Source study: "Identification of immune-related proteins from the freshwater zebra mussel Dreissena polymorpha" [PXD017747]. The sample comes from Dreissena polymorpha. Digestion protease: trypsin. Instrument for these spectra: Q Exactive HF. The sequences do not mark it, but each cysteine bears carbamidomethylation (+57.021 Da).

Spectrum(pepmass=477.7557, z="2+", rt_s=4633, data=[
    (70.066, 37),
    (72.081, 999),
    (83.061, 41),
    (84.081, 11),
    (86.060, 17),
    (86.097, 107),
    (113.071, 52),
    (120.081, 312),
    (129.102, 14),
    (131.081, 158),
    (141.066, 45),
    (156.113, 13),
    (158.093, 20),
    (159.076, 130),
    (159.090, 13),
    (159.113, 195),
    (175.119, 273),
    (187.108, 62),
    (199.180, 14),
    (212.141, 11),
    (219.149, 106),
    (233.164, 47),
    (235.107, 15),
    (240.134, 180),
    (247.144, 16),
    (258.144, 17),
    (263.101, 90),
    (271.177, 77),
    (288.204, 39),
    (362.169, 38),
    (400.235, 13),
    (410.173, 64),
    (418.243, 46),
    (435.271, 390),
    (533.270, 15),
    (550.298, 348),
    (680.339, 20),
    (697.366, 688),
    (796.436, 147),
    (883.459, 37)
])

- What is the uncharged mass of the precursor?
  953.497 Da, calculated as (m/z − 1.00728) × 2.

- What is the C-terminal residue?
  That is arginine (R).

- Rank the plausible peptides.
  ASVFDFIR (prob. 99%)

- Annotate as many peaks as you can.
  72.081 is immonium V, 697.366 is y(5), 435.271 is y(3), 550.298 is y(4), 120.081 is immonium F, 175.119 is y(1), 159.113 is int SV-28, 240.134 is b(3)-18, 131.081 is a(2), 796.436 is y(6), 159.076 is b(2), 86.097 is immonium L/I, 219.149 is int VF-28, 263.101 is int FD, 271.177 is y(2)-17, 410.173 is int FDF, 187.108 is int SV, 418.243 is y(3)-17, 141.066 is b(2)-18, 288.204 is y(2), 362.169 is int VFD, 883.459 is y(7), 158.093 is y(1)-17, 680.339 is y(5)-17, 258.144 is b(3), 247.144 is int VF, 533.270 is y(4)-17, 235.107 is int FD-28

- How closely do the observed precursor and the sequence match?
  Using the theoretical m/z of 477.7558, one obtains an error of -0.2 ppm.

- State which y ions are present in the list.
  y1, y2, y3, y4, y5, y6 and y7.

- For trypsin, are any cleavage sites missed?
  There are none.

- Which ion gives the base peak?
  The ion immonium V accounts for m/z 72.081: the immonium ion of valine.